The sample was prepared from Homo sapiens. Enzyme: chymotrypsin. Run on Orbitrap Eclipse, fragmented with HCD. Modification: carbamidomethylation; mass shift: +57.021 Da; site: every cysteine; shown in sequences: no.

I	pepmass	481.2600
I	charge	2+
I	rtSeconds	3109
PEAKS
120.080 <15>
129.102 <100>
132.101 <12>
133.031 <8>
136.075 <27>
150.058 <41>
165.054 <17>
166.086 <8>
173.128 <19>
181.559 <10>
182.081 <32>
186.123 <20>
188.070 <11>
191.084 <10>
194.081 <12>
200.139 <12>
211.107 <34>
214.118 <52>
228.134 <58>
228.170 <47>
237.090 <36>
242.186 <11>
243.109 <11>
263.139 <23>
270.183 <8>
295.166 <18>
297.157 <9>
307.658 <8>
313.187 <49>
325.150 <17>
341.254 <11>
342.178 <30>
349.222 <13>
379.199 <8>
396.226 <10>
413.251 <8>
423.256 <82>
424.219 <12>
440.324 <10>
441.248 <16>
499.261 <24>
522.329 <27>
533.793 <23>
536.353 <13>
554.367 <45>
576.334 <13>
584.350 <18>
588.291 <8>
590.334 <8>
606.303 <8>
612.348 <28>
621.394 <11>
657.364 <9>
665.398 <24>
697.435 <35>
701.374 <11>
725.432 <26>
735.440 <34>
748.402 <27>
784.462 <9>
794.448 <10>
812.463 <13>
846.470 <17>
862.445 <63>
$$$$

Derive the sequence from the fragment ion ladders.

Precursor (2+) at m/z 481.2600: neutral mass 960.505 Da.

y-ion series, C-terminus onward, starting at 19.018 (water plus a proton):
y1 150.058: +131.040 = M
y2 237.090: +87.032 = S
y? 748.402: +511.312 = residues left unassigned
y? 862.445: +114.043 = N
MH+ exceeds the last y ion by 99.07, corresponding to V

Stepping through the b ions from the N-terminus, beginning from a proton (1.007):
b2 214.118: +213.111 = tentatively G + R, or N + V, order unknown
b4 499.261: +285.143 = tentatively E + R, or V + W, order unknown
b5 612.348: +113.087 = L/I
b6 725.432: +113.084 = L/I
b7 812.463: +87.031 = S
Gap from the last b ion to MH+ - H2O: 131.04 = M

Putting the steps together: VN(285.143 Da)LLSM. This is not a full sequence. L = Leu or Ile.

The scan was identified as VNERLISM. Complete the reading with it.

- ER: calculated 285.144, observed 285.143
Whole peptide: calculated 960.506 Da, measured 960.505.

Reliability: high
Ion assignments: 150.06: y1, 237.09: y2, 748.40: y6, 862.45: y7, 214.12: b2, 499.26: b4, 612.35: b5, 725.43: b6, 812.46: b7, 325.15: b3-H2O, 794.45: b7-H2O, 186.12: a2, 584.35: a5, 697.44: a6, 784.46: a7